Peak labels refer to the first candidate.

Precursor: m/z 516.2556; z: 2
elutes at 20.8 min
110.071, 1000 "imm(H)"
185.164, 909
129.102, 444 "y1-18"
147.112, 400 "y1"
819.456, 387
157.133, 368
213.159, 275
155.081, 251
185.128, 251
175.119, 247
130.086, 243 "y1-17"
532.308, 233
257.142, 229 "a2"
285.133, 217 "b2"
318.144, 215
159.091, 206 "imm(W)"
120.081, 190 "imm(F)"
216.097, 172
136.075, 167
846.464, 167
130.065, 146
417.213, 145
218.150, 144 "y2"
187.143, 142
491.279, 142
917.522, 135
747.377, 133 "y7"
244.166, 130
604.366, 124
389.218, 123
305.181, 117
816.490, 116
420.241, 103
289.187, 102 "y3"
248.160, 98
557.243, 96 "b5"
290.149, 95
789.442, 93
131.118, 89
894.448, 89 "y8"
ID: HFGTNWAAK
Match probability: 0.99
Modified residues: none
Molecular formula: C48H66N14O12
Explained intensity: 39%

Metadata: The sample comes from Prorocentrum donghaiense. Enzyme: trypsin. Fragmentation by HCD; spectra measured on Q Exactive HF.